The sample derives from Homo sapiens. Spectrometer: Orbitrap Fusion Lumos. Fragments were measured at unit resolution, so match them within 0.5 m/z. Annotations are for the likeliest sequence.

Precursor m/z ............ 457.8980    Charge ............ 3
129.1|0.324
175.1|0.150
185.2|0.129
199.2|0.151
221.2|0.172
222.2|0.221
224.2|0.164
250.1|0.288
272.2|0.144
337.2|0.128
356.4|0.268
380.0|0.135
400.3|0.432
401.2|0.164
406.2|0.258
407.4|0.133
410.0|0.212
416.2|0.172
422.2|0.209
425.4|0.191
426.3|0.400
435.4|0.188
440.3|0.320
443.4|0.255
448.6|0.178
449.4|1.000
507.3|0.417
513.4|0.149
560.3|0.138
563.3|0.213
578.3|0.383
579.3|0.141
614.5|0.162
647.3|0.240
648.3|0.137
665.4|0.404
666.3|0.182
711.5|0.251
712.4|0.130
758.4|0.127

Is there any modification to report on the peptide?
Yes, this peptide has phosphorylation on S2.

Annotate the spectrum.
175.1	y1
400.3	y4
513.4	y5
614.5	y6
711.5	y7
356.4	y7²⁺
758.4	b6
380.0	b6²⁺
426.3	b4-H3PO4
507.3	b4-NH3
563.3	b5-H3PO4
401.2	y4+i
712.4	y7+i

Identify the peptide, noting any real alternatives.
KS(ph)DLHPTLPAGR 99%

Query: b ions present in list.
b6.